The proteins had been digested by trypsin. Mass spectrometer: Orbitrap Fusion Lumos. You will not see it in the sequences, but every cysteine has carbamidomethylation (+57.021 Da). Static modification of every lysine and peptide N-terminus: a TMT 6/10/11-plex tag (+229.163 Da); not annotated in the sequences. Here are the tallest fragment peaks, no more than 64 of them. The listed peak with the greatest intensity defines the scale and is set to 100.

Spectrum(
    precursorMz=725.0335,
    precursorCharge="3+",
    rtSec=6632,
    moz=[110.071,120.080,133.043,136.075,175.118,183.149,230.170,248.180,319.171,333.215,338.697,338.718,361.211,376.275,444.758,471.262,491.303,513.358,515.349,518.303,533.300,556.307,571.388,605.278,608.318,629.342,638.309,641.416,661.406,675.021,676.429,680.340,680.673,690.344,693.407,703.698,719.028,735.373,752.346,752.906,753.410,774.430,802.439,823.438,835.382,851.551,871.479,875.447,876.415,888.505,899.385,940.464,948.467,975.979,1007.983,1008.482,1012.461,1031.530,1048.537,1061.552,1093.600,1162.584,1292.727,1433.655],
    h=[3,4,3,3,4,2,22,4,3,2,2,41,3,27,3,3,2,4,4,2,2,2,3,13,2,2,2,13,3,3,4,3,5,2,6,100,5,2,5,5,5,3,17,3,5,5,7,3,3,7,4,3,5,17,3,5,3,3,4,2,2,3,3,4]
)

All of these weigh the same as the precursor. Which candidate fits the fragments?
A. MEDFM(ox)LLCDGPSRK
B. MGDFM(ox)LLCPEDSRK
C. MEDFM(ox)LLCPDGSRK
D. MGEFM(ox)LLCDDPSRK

The answer is MEDFM(ox)LLCPDGSRK, option C. Matching the b and y ions to the spectrum gives 9 for A, 4 for B, 11 for C and 2 for D.

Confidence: 99%
Peak labels:
ion	m/z
immonium F	120.080
immonium C(cam)	133.043
tag ion	230.170
a1+	333.215
y4++	338.718
b1+	361.211
y1+	376.275
y6++	444.758
y2-NH3+	515.349
b3+	605.278
y9-NH3++	629.342
y4+	676.429
prec-CH4SO+++	703.698
prec-H2O+++	719.028
b4+	752.346
y5-NH3+	774.430
b5-CH4SO+	835.382
y6-NH3+	871.479
y6+	888.505
b5+	899.385
b6-CH4SO+	948.467
b6+	1012.461
y7+	1048.537
b7-CH4SO+	1061.552
b10-CH4SO+	1433.655